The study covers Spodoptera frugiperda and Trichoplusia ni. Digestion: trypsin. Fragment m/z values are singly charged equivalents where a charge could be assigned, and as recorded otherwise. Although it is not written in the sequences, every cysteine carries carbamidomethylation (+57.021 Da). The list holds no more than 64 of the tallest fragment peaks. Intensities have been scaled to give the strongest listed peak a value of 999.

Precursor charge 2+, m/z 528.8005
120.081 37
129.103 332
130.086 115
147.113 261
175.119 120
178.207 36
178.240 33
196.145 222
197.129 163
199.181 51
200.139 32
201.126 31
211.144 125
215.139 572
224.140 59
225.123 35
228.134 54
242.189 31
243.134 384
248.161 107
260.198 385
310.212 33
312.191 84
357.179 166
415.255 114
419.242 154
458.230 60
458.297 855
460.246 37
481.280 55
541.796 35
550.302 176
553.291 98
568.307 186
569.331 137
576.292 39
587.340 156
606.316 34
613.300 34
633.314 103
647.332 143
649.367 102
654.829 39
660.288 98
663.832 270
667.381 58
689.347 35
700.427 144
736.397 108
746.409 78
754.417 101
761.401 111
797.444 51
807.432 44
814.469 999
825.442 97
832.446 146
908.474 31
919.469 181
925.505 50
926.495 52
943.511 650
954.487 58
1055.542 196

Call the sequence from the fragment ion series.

In neutral form, the 2+ precursor at m/z 528.8005 has a mass of 1055.586 Da.

Stepping through the y ions from the C-terminus, beginning from water plus a proton (19.018):
y1 147.113: +128.095 = K
y2 248.161: +101.048 = T
y4 458.297: +210.136 = tentatively L/I + P, order unknown
y5 587.340: +129.043 = E
y6 700.427: +113.087 = L/I
y7 814.469: +114.042 = N
y8 943.511: +129.042 = E
From the final y ion to the whole peptide (MH+): 113.08 = L/I

The b series is read from the N-terminus and starts from a proton (1.007):
b2 243.134: +242.127 = tentatively E + L/I, or K + N, order unknown
b3 357.179: +114.045 = N

From these steps alone: LENLE(210.136 Da)TK. Read L as L or I.

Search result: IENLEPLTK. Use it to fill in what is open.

The gap of 210.136 is PL, calculated 210.137.
Total: 1055.586 Da calculated, 1055.586 Da from the precursor.

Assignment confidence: 0.99
Ions assigned: 129.103 [y1-H2O] | 130.086 [y1-NH3] | 147.113 [y1] | 200.139 [int. NL-CO] | 211.144 [int. PL] | 215.139 [a2] | 225.123 [b2-H2O] | 228.134 [int. NL] | 243.134 [b2] | 248.161 [y2] | 312.191 [int. PLT] | 357.179 [b3] | 458.297 [y4] | 569.331 [y5-H2O] | 587.340 [y5] | 700.427 [y6] | 797.444 [y7-NH3] | 814.469 [y7] | 925.505 [y8-H2O] | 943.511 [y8]